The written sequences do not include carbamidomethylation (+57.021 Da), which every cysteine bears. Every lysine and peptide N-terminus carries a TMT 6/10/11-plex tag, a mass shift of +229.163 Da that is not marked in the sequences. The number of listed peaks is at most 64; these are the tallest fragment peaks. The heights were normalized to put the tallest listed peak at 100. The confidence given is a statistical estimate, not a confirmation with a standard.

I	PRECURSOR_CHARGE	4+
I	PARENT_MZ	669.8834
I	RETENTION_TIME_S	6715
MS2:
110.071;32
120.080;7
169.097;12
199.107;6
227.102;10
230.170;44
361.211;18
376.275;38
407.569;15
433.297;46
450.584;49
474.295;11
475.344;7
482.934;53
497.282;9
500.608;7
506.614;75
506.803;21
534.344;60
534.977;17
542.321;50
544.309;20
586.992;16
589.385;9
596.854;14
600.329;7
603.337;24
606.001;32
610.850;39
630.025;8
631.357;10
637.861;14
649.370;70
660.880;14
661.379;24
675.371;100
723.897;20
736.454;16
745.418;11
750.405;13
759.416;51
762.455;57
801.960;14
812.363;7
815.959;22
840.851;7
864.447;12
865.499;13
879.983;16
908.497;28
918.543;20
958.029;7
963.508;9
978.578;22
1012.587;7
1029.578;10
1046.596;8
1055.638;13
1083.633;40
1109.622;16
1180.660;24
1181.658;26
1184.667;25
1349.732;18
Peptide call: RLEAELAAHEPAIQGVLDTGK [0.99]
Modifications: only the fixed ones
Molecular formula: C112[13C]8H200N30[15N]2O36
Precursor error: +1.2 ppm
Source protein: Spectrin alpha, non-erythrocytic 1 (SPTAN1, A0ABI8AFI9)
Location: 1813-1833
Observed mass: 2675.504 Da
Ions assigned:
b_10^2	675.371
b_12^3	506.614
y_4	649.370
y_3	534.344
y_5	762.455
b_11^3	482.934
b_12^2	759.416
b_8^2	542.321
b_10^3	450.584
y_2	433.297
tag ion	230.170
b_8	1083.633
b_9^2	610.850
y_1	376.275
imm(H)	110.071
b_15^3	606.001
b_15^2	908.497
b_13^2	815.959
b_7^2	506.803
b_11^2	723.897
y_7	918.543
b_13^3	544.309
b_10	1349.732
b_14^2	879.983
b_14^3	586.992
b_9^3	407.569
a_8	1055.638
b_12-H2O^2	750.405
PA internal	169.097
y_4-H2O	631.357
y_8-NH3	1029.578
EP internal	227.102
y_8	1046.596
b_16^2	958.029
EP-CO internal	199.107

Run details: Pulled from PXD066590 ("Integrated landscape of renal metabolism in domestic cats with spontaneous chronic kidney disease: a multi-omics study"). The sample was prepared from Felis catus. The sample: material: kidney medulla. The protease used was trypsin. Acquired on Orbitrap Fusion Lumos.